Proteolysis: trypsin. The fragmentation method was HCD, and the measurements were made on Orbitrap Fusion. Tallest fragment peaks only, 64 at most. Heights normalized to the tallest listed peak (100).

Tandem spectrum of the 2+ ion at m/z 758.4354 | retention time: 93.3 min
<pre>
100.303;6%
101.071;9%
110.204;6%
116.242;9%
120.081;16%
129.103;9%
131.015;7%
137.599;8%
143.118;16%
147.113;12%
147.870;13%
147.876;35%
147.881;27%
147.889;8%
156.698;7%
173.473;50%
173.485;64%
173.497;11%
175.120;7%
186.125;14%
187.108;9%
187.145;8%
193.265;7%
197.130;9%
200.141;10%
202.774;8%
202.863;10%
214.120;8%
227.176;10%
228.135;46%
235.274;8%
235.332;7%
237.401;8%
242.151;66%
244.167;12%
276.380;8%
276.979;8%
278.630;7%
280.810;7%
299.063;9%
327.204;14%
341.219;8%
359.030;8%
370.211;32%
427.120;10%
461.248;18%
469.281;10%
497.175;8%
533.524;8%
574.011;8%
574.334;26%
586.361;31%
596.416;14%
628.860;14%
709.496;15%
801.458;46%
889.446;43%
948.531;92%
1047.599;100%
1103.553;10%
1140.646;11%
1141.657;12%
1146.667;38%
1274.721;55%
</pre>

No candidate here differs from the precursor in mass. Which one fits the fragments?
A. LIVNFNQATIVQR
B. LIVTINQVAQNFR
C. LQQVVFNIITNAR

Answer: C, LQQVVFNIITNAR. The b and y ion matches total 2 for A, 2 for B and 11 for C.

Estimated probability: 99%
Peak annotations: immonium Q at 101.071; immonium F at 120.081; y1 at 175.120; internal QV-CO at 200.141; internal II at 227.176; internal QV at 228.135; b2 at 242.151; internal QVV at 327.204; internal NII at 341.219; b3 at 370.211; y4 at 461.248; b4 at 469.281; y5 at 574.334; y11-H2O++ at 628.860; y7 at 801.458; y8 at 948.531; y9 at 1047.599; y10 at 1146.667; y11 at 1274.721